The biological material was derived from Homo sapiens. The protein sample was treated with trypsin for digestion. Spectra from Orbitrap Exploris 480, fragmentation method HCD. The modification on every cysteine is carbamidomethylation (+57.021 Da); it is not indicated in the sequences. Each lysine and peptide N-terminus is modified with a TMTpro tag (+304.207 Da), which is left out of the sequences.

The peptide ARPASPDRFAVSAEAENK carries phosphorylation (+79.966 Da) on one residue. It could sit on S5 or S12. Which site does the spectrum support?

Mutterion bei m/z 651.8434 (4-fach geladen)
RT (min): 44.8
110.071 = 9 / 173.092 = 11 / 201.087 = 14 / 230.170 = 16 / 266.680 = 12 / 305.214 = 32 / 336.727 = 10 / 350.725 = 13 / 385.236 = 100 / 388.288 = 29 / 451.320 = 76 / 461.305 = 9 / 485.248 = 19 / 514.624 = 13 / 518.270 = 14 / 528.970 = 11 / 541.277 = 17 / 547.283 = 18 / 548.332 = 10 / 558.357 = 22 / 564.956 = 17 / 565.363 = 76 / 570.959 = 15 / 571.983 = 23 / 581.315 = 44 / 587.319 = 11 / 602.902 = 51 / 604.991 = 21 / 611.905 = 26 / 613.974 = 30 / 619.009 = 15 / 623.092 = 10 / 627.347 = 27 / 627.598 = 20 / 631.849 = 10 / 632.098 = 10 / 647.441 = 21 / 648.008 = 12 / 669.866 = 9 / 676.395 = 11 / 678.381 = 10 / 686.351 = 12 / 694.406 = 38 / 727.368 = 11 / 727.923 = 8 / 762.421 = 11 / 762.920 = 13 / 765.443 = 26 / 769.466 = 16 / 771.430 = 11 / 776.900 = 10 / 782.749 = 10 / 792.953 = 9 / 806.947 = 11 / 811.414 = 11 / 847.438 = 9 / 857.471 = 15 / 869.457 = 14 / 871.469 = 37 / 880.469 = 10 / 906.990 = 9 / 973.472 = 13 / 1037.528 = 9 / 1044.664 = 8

Ion(s) b(10)+++ at 485.248, b(11)+++ at 518.270 and y(13)++ at 869.457: match for S5, no match for S12. The residue carrying it is S5: ARPAS(ph)PDRFAVSAEAENK.

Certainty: almost certain, 99%
Fragment matches: {"451.320": "y(1)+", "565.363": "y(2)+", "694.406": "y(3)+", "765.443": "y(4)+", "869.457": "y(13)++", "266.680": "b(2)++", "350.725": "b(4)++", "727.368": "b(10)++", "485.248": "b(10)+++", "776.900": "b(11)++", "518.270": "b(11)+++", "547.283": "b(12)+++", "570.959": "b(13)+++", "613.974": "b(14)+++", "548.332": "y(2)-NH3+", "676.395": "y(3)-H2O+", "769.466": "b(5)-H3PO4+", "385.236": "b(5)-H3PO4++", "678.381": "b(10)-H3PO4++", "771.430": "b(12)-H3PO4++", "811.414": "b(12)-H2O++", "806.947": "b(13)-H3PO4++", "871.469": "b(14)-H3PO4++", "906.990": "b(15)-H3PO4++", "627.347": "precursor-H3PO4++++", "173.092": "internal AE-CO", "201.087": "internal AE", "305.214": "tag ion", "627.598": "precursor-H3PO4++++ M+1"}